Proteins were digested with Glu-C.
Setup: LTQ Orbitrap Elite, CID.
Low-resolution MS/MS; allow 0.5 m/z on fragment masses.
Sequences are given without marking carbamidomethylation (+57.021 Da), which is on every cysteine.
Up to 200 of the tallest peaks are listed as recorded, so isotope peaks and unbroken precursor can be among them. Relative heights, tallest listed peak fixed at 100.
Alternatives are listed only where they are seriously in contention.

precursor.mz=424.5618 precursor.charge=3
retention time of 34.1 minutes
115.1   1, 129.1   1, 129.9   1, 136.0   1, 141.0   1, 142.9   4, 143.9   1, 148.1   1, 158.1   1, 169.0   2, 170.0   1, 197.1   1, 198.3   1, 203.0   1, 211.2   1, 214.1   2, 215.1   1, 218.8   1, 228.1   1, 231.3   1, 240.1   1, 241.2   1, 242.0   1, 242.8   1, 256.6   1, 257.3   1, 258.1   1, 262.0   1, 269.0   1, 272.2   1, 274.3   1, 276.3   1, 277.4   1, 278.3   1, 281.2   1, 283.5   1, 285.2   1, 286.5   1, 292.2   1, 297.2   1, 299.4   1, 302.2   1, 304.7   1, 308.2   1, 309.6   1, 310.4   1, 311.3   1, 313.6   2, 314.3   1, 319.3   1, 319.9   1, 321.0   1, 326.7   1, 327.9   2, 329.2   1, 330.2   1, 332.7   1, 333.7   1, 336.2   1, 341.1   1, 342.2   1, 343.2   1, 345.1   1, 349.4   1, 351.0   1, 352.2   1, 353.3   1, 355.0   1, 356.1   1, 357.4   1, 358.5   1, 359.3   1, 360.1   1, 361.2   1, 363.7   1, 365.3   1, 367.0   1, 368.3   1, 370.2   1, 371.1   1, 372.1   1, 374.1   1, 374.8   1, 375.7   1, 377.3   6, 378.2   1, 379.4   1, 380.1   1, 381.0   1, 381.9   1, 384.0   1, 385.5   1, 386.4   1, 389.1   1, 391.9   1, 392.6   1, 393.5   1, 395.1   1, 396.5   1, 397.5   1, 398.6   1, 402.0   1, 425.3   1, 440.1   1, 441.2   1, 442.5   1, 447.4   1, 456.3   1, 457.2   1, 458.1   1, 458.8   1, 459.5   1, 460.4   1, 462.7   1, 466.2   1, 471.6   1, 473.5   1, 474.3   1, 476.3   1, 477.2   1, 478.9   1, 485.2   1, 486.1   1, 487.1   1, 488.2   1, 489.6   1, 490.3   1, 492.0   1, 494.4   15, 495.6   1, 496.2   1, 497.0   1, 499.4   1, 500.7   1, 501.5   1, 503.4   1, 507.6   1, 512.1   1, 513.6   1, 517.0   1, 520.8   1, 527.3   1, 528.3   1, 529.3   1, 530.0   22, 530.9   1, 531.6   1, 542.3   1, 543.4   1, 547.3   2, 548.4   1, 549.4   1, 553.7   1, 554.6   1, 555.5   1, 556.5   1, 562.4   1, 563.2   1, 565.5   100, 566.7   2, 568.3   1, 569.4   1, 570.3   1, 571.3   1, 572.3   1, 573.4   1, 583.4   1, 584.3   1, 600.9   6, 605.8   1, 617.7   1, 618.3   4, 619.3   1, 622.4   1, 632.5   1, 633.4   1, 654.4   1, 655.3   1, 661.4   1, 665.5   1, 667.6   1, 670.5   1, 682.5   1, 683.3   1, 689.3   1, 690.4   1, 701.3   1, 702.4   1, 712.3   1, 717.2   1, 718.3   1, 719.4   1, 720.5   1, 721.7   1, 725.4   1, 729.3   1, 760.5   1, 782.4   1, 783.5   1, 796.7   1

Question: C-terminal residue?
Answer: E, that is, glutamate.

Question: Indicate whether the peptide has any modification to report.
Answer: The answer is no.

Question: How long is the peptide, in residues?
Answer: 14 residues in total.

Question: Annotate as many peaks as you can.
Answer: y(6) at 618.3 | y(10)^2+ at 494.4 | y(11)^2+ at 530.0 | y(12)^2+ at 565.5 | y(12)^3+ at 377.3 | y(13)^2+ at 600.9 | b(2) at 142.9 | b(8)^2+ at 327.9 | y(6) 13C at 619.3

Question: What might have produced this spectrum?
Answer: AAAAARAAAAKEAE - 98%

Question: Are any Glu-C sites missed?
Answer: The missed-cleavage count is 1, with no cut after E12.